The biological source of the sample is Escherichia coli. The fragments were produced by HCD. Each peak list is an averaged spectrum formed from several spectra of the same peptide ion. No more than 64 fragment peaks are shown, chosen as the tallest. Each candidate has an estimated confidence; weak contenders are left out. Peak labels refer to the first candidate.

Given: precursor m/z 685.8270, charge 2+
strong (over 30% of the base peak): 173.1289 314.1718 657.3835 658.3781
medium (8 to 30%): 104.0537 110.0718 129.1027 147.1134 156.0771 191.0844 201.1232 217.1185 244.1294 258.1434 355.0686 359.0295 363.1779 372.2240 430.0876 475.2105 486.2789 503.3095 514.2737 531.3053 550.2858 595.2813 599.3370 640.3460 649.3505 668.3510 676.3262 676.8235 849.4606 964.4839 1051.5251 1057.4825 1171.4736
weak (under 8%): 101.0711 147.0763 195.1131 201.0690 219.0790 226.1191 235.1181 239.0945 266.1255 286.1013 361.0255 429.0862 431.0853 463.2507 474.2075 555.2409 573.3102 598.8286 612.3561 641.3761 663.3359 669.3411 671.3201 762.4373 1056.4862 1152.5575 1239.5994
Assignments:
y1-H2O+ 129.10
precursor-H2O++ 676.82
y6+ 649.35
imm(M) 104.05
y5+ 550.29
y1+ 147.11
y10+ 1051.53
a2+ 191.08
y9+ 964.48
y8+ 849.46
imm(Q) 101.07
y11+ 1152.56
y7+ 762.44
y4+ 463.25
b2+ 219.08
y12+ 1239.60
b2-H2O+ 201.07
Interpretation: MSTSDSIVSSQTK
Est. probability: 99%
Mods: none; Elemental formula: C54H95N15O24S; Theoretical neutral mass: 1369.6395 Da; Explained intensity: 23%; Bonds covered: 10 of 12; Organism: Escherichia coli; Stretches of unproven order: S10-T12